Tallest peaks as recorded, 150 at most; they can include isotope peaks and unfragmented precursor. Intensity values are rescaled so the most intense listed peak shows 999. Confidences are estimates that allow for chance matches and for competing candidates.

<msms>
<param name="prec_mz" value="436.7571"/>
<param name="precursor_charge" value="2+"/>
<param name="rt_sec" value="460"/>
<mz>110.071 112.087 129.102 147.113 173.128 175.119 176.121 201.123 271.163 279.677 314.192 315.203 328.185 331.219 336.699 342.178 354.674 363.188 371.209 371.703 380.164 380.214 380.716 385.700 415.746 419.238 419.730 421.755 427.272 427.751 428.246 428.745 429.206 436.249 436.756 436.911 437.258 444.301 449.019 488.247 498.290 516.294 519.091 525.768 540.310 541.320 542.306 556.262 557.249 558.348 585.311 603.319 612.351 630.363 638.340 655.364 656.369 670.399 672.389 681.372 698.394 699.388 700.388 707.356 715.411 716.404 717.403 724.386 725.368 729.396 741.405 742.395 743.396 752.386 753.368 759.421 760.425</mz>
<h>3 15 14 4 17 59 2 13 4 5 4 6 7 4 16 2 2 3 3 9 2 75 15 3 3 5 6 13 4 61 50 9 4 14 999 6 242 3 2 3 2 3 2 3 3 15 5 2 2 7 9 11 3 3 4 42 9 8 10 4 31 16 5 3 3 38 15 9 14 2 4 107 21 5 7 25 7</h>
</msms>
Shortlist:
* ISNNLRR, probability 99%
Mods: none
Monoisotopic mass: 871.4988 Da
Intensity explained: 88%
Cleavages seen: 6 of 6
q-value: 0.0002
Residues whose order the peaks leave open: none
Labelled peaks: precursor++ 436.756 | precursor++ iso1 437.258 | y6-NH3 742.395 | y6++ 380.214 | precursor-H2O++ 427.751 | y1 175.119 | precursor-NH3++ 428.246 | y5-NH3 655.364 | b6 698.394 | y6 759.421 | y6-NH3 iso1 743.396 | a2 173.128 | y5++ 336.699 | Imm-R-NH3 112.087 | y4-NH3 541.320 | y6++ iso1 380.716 | b2 201.123 | y5 672.389 | y6-NH3++ 371.703 | precursor-NH3++ iso1 428.745 | y5-NH3 iso1 656.369 | a6 670.399 | y4 558.348 | y6 iso1 760.425 | y5-NH3++ 328.185 | y4++ 279.677 | y6-H2O 741.405 | y2 331.219 | b6-NH3 681.372 | y4-NH3++ 271.163 | b4 429.206 | y2-NH3 314.192 | y6-H2O++ 371.209 | y3 444.301 | y1 iso1 176.121 | int NNL 342.178

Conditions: Source species: Akkermansia muciniphila ATCC BAA-835. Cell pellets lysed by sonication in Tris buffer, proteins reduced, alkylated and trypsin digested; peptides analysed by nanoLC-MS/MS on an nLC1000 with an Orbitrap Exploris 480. Conditions of this sample: strain: MucT (ATCC BAA-835); material: cells; medium: basal medium; treatment: vehicle control; time: 21 h. Digestion of the proteins employed trypsin. Recorded with HCD fragmentation (instrument: Orbitrap Exploris 480).